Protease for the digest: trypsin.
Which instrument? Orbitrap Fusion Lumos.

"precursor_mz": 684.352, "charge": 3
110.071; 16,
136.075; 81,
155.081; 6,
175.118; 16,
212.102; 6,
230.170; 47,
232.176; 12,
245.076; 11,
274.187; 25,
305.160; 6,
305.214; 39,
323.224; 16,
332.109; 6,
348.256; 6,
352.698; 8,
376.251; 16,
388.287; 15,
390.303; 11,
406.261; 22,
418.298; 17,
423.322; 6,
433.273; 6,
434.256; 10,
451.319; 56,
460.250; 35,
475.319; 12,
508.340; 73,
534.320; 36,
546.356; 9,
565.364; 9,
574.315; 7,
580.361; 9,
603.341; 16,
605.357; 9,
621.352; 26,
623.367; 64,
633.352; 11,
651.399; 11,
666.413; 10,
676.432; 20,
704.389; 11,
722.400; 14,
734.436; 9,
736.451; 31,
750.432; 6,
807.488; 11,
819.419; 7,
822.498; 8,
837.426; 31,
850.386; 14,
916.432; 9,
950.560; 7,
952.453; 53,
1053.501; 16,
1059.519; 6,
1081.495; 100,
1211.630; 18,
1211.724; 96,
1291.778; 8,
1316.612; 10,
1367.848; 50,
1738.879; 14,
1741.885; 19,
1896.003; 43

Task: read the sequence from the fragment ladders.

Neutral mass 2050.034 Da (precursor m/z 684.352, 3+).

Take water plus a proton (19.018) as the start and read the y series from the C-terminus:
y1 451.319: +432.301 = K(+304.21)
y2 508.340: +57.021 = G
y3 623.367: +115.027 = D
y4 736.451: +113.084 = L/I
y5 807.488: +71.037 = A
From: last y ion; to: whole peptide (MH+); difference: 1243.55 = unidentified residues

From the N-terminus, the b series, with one proton (1.007) as its origin:
b1 406.261: +405.254 = T with the terminal +304.21
b2 534.320: +128.059 = Q
b3 621.352: +87.032 = S
b4 722.400: +101.048 = T
b5 837.426: +115.026 = D
b6 952.453: +115.027 = D
b7 1081.495: +129.042 = E

Across the two ladders, b 1081.495 to the complement of y 807.488: 163.07 = Y

Record: peptide [TMTpro]-TQSTDDEYALDGK[TMTpro], matched; mass 2050.035 Da, calculated. Telling L from I takes more than these masses.

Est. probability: 0.99
Matched peaks:
- Imm-Y, 136.075
- int DE, 245.076
- whole tag, 305.214
- int TDD, 332.109
- b1+, 406.261
- y1+, 451.319
- y2+, 508.340
- b2+, 534.320
- b3-H2O+, 603.341
- y3-H2O+, 605.357
- b3+, 621.352
- y3+, 623.367
- b4-H2O+, 704.389
- b4+, 722.400
- y4+, 736.451
- y5+, 807.488
- b5-H2O+, 819.419
- b5+, 837.426
- b6+, 952.453
- a7+, 1053.501
- b7+, 1081.495